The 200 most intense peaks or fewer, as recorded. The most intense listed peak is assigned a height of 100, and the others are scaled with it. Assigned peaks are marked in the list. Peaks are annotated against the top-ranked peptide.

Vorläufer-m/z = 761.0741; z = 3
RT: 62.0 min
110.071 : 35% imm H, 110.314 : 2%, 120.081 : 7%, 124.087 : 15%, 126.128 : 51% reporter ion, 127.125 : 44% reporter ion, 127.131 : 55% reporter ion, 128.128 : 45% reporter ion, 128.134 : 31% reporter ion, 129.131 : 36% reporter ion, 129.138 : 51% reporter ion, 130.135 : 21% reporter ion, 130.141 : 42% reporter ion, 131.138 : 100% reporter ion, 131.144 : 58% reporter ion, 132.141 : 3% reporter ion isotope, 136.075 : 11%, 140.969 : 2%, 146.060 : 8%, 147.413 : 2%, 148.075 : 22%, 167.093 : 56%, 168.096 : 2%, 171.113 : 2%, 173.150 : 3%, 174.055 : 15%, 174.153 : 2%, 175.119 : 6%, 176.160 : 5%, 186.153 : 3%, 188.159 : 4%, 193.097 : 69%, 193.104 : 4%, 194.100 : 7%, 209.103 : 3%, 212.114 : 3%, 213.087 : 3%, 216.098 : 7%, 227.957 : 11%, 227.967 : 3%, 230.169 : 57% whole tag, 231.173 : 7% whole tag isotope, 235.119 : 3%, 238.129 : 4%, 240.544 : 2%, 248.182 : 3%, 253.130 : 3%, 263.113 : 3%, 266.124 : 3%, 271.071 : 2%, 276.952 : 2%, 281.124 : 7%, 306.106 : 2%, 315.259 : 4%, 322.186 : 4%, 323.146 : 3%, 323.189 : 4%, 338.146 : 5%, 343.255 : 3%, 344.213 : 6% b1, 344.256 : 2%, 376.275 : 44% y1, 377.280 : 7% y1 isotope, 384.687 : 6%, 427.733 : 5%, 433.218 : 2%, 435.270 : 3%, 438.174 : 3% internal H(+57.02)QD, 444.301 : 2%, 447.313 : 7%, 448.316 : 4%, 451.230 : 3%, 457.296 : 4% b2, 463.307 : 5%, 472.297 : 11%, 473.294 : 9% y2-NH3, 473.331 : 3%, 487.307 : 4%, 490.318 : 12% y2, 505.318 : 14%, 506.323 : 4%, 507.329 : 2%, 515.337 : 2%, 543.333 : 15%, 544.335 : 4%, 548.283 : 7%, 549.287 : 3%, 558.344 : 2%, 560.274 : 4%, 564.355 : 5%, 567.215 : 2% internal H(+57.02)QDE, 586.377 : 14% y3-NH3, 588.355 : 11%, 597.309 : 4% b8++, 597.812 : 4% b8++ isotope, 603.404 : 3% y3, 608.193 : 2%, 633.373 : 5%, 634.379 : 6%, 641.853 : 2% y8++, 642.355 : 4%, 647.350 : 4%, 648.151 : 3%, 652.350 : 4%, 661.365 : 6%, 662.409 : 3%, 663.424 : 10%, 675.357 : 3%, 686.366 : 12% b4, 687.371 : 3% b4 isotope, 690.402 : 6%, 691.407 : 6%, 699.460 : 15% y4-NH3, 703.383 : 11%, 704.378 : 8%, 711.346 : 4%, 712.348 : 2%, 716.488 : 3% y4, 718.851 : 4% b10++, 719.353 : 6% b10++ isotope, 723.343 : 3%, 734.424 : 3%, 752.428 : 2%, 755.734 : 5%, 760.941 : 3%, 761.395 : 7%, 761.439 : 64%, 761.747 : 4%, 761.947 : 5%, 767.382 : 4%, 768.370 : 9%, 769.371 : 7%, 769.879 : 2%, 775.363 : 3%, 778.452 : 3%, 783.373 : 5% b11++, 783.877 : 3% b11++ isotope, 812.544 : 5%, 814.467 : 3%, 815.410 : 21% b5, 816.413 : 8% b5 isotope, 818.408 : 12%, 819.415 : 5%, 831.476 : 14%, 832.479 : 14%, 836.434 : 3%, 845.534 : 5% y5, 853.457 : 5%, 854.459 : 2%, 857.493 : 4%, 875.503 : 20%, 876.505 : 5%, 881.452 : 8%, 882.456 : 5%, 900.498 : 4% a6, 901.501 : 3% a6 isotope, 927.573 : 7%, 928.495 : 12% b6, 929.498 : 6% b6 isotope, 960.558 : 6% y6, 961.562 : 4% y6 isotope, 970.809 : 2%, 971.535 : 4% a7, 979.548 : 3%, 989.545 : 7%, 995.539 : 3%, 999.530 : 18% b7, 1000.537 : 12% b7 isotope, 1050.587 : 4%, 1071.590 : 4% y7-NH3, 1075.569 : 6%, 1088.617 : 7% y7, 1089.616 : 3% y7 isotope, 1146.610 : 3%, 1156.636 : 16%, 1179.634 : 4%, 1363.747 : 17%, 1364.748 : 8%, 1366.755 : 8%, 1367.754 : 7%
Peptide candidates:
* (+229.16)-NLNDEIAH(+57.02)QDELINK(+229.16) 0.90
PTMs: a TMT 6/10/11-plex tag on the N-terminus, carbamidomethylation on H8 and a TMT 6/10/11-plex tag on K15
Calculated mass: 2280.2116 Da
Precursor error: -4.9 ppm
Matched intensity: 51%
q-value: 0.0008
Measured neutral mass: 2280.200 Da

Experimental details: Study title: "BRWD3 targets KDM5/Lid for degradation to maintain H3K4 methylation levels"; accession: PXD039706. The sample was sourced from Drosophila melanogaster. Sample details: material: embryos; time: 18-24 h after egg laying; extract: anti-HA immunoprecipitation; mixed conditions: BRWD3-HA IP and Oregon-R control IP, 3 replicates each. Protease: trypsin. The instrument was Orbitrap Fusion, and the fragmentation method was HCD.